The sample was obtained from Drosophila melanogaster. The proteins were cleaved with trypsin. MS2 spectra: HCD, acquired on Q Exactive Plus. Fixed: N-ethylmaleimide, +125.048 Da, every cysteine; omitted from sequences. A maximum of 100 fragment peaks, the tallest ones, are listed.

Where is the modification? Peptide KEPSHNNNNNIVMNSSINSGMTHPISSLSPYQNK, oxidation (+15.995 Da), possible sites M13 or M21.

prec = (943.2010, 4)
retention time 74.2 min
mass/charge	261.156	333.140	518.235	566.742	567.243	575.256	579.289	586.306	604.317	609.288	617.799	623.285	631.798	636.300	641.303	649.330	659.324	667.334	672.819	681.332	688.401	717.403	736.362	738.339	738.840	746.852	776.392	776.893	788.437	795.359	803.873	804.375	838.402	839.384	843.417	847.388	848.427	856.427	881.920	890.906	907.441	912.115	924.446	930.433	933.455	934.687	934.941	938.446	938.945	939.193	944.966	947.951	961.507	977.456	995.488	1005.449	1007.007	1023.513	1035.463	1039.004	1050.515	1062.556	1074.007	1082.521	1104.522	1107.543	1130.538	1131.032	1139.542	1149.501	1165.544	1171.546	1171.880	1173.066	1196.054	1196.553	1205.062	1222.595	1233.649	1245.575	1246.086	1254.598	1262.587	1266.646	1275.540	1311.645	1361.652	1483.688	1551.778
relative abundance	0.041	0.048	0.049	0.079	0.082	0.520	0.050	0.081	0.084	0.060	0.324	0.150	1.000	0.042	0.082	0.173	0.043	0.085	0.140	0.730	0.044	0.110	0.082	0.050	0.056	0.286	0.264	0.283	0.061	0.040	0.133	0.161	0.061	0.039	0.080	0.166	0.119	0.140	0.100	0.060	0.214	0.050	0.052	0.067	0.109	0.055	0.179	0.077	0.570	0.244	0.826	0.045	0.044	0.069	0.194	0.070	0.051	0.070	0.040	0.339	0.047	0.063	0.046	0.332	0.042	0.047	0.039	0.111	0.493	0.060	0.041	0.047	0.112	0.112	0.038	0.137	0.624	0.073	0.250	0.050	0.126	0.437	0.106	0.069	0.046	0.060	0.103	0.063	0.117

On the basis of y19^2 at 1039.004, y20^2 at 1082.521 and y21^2 at 1139.542, the site that fits is M21, not M13. The modification resides on M21; written in full, KEPSHNNNNNIVMNSSINSGM[Oxidation]THPISSLSPYQNK.

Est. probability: 99%
Fragment annotation: [(261.156, "y2"), (649.330, "y5"), (736.362, "y6"), (1023.513, "y9"), (1233.649, "y11"), (838.402, "y15^2"), (881.920, "y16^2"), (938.945, "y17^2"), (995.488, "y18^2"), (1039.004, "y19^2"), (1082.521, "y20^2"), (1139.542, "y21^2"), (1205.062, "y22^2"), (1254.598, "y23^2"), (1171.546, "y32^3"), (579.289, "b5"), (1035.463, "b9"), (518.235, "b9^2"), (1149.501, "b10"), (575.256, "b10^2"), (1262.587, "b11"), (631.798, "b11^2"), (1361.652, "b12"), (681.332, "b12^2"), (746.852, "b13^2"), (803.873, "b14^2"), (847.388, "b15^2"), (890.906, "b16^2"), (930.433, "y17-NH3^2"), (1007.007, "y19-CH4SO^2"), (1050.515, "y20-CH4SO^2"), (1074.007, "y20-NH3^2"), (1107.543, "y21-CH4SO^2"), (1130.538, "y21-H2O^2"), (1131.032, "y21-NH3^2"), (1173.066, "y22-CH4SO^2"), (1196.054, "y22-H2O^2"), (1196.553, "y22-NH3^2"), (1222.595, "y23-CH4SO^2"), (1246.086, "y23-NH3^2"), (566.742, "b10-NH3^2"), (623.285, "b11-NH3^2"), (672.819, "b12-NH3^2"), (738.339, "b13-NH3^2"), (795.359, "b14-NH3^2"), (938.446, "b17-H2O^2"), (567.243, "b10-NH3^2 iso1"), (738.840, "b13-NH3^2 iso1"), (804.375, "b14^2 iso1"), (1171.880, "y32^3 iso1")]